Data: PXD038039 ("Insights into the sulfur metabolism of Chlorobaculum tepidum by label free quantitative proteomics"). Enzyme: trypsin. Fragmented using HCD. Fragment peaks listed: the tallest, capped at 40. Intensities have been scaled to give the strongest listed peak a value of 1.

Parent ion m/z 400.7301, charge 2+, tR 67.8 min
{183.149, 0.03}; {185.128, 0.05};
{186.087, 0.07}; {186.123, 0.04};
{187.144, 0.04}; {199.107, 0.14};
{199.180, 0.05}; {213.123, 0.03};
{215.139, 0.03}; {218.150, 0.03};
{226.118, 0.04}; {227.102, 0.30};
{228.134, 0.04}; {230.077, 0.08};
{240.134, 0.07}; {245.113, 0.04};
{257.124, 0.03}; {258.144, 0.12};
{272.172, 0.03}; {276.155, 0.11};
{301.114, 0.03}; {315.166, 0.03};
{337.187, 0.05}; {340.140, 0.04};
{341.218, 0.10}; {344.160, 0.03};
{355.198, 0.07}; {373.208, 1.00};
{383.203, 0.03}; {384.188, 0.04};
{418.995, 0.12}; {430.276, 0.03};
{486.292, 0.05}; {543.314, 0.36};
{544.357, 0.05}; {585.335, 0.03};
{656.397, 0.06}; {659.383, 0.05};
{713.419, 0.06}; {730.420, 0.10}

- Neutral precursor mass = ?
  Mass (neutral) 799.446 Da, computed as (m/z − 1.00728) × 2.

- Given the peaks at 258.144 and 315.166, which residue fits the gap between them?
  Gap 57.022: glycine (G), residue mass 57.021.

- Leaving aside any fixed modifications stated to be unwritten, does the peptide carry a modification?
  None.

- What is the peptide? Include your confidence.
  SGLGLPEK (99%)

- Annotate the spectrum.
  {"199.107": "int. PE-CO", "227.102": "int. PE", "228.134": "int. GLG", "240.134": "b3-H2O+", "258.144": "b3+", "276.155": "y2+", "315.166": "b4+", "341.218": "int. GLGL", "355.198": "y3-H2O+", "373.208": "y3+", "486.292": "y4+", "543.314": "y5+", "656.397": "y6+", "713.419": "y7+"}

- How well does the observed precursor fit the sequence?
  From the calculated m/z, 400.7293, an error of +2.1 ppm follows.

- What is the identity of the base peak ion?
  Identity of m/z 373.208: y3+ - the last 3 residues (PEK), charge 1+.

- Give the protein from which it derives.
  ROK family protein (CT0008, Q8KGG0), residues 56 to 63.